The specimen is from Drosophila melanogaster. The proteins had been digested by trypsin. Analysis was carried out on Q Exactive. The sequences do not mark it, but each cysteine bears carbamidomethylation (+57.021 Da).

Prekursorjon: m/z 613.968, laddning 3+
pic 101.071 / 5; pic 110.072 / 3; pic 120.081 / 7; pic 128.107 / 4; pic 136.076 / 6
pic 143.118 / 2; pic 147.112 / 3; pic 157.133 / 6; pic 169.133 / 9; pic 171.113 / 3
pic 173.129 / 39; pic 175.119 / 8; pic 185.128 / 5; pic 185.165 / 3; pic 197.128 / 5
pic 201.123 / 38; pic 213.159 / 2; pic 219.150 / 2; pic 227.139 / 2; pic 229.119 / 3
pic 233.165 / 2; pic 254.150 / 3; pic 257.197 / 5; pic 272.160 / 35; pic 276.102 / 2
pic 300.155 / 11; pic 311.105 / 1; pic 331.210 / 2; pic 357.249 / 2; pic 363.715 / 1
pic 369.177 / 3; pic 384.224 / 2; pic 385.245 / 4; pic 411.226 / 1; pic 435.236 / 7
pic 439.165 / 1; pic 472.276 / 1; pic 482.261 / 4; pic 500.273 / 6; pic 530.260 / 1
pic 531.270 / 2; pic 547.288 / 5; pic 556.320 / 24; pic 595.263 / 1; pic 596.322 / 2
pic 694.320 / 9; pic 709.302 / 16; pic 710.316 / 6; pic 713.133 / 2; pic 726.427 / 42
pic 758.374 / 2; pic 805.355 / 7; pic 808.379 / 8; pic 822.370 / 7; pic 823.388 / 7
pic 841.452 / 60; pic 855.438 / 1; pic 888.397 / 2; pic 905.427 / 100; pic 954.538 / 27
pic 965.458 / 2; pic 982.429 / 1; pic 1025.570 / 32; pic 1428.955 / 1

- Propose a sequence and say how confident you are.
  LGVNYM[Oxidation]QIPVNCPYR (99%)

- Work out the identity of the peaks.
  - 101.07: Imm-Q
- 136.08: Imm-Y
- 143.12: a2
- 171.11: b2
- 175.12: y1
- 384.22: b4
- 435.24: y3
- 439.17: int(YM[Oxidation]Q)
- 530.26: b5-NH3
- 547.29: b5
- 595.26: y4
- 694.32: b6
- 709.30: y5
- 805.36: b7-NH3
- 808.38: y6
- 822.37: b7
- 888.40: y7-NH3
- 905.43: y7
Probable co-eluting peptide: SLALDLGPQGVR (2+, m/z 613.35): b2 201.12, b3 272.16, y3 331.21, b4 385.25, b5 500.27, y5 556.32, y7 726.43, y8 841.45, y9 954.54, y10 1025.57